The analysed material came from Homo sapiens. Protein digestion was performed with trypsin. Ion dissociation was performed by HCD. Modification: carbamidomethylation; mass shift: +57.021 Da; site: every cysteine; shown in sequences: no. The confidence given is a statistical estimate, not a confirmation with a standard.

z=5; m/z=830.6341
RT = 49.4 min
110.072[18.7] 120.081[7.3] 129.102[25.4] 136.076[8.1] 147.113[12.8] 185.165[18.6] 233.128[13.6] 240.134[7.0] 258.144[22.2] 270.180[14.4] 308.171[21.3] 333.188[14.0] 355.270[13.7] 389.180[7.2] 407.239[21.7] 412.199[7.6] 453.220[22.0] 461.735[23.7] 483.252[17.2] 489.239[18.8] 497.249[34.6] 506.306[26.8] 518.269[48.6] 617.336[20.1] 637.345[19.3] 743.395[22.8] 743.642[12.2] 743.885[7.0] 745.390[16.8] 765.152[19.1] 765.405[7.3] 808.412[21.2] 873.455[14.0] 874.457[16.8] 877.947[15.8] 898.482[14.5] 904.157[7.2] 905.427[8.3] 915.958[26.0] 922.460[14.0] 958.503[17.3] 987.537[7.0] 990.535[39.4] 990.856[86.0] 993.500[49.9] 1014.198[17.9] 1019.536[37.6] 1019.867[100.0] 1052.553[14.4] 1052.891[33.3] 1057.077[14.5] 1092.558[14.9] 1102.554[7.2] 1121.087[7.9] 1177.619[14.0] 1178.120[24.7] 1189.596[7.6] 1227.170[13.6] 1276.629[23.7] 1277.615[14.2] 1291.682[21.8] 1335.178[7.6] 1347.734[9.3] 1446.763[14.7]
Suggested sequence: LGHVVMGNNAVSPYQQVIEKTKSLSFRSQMLAMNIEK with an M+1 precursor (85%); or other (15%)
Mods: none
Protein: Eukaryotic translation initiation factor 3 subunit E (EIF3E, P60228)
Position in protein: 388-424
Precursor neutral mass: 4148.134 Da (M+1 peak)
Annotation: H immonium = 110.072, F immonium = 120.081, y1-H2O = 129.102, Y immonium = 136.076, y1 = 147.113, y2-H2O = 258.144, b3 = 308.171, int(PYQ) = 389.180, b4 = 407.239, b9-NH3(2+) = 453.220, b9(2+) = 461.735, b10(2+) = 497.249, b5 = 506.306, b6 = 637.345, b8 = 808.412, y15(2+) = 877.947, b9-NH3 = 905.427, b9 = 922.460, y25(3+) = 990.535, b10 = 993.500, y26(3+) = 1019.536, y26(3+) isotope = 1019.867, y27(3+) = 1052.553, y27(3+) isotope = 1052.891, b11 = 1092.558, y19(2+) = 1121.087, y20(2+) = 1177.619, y20(2+) isotope = 1178.120, y21(2+) = 1227.170, b13 = 1276.629, b35(3+) = 1291.682